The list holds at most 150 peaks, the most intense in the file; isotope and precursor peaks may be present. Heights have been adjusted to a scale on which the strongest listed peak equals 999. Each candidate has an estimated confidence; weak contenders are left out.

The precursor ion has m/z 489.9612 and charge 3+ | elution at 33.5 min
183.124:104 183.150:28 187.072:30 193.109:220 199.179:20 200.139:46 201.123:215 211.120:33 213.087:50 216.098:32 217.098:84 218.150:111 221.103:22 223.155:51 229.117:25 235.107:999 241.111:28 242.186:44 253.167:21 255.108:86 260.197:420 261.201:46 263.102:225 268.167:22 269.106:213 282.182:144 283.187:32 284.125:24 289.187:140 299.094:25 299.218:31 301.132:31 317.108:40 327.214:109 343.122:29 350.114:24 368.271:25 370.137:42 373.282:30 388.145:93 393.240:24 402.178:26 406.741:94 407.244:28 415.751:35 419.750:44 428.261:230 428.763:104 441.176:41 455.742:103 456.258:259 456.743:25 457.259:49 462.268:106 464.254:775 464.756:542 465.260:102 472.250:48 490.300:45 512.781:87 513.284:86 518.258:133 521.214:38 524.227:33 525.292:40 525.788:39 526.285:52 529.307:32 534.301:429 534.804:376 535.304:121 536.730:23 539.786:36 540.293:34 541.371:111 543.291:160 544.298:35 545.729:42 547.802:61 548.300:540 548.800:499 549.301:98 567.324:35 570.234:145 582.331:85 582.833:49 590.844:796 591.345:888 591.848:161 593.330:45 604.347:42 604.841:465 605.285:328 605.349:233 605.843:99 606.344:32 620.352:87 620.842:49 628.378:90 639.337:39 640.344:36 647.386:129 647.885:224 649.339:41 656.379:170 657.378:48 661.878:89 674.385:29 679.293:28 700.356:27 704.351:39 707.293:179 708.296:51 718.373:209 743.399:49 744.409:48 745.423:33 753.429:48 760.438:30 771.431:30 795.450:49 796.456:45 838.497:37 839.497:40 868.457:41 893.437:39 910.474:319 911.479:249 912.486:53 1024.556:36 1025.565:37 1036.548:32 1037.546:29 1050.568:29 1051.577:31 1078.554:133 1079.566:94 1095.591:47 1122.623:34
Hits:
1. RAVESLRDPALLK (99%)
Elemental formula: C64H114N20O19
Error: +3.3 ppm
Matched intensity: 40%
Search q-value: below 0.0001
From protein: Rib72 protein-like protein (LMXM_36_6380, E9AU74)
Residues: 476-488
Taxon: Leishmania mexicana
Precursor neutral mass: 1466.862 Da
Order taken from the database: R1-V3, L12-K13
What each peak is:
260.20  y2
373.28  y3
541.37  y5
327.21  b3
456.26  b4
543.29  b5
656.38  b6
406.74  b7²⁺
464.25  b8²⁺
1024.56  b9
512.78  b9²⁺
1095.59  b10
548.30  b10²⁺
604.84  b11²⁺
242.19  y2-H2O
647.39  y12-H2O²⁺
211.12  b2-NH3
795.45  b7-NH3
910.47  b8-NH3
455.74  b8-NH3²⁺
539.79  b10-NH3²⁺
299.22  a3
428.26  a4
628.38  a6
282.18  int(PAL)
284.13  int(DPA)
472.25  int(SLRD)
261.20  y2+i
283.19  int(PAL)+i
407.24  b7²⁺+i
457.26  b4+i
464.76  b8²⁺+i
465.26  b8²⁺+2i
513.28  b9²⁺+i
544.30  b5+i
548.80  b10²⁺+i
549.30  b10²⁺+2i
657.38  b6+i
796.46  b7-NH3+i
911.48  b8-NH3+i
912.49  b8-NH3+2i
1025.57  b9+i

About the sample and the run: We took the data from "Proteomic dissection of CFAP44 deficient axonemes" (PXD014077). Species of origin: Leishmania mexicana MHOM/GT/2001/U1103. Proteins were digested with trypsin. Instrument: Q Exactive; fragmentation: HCD.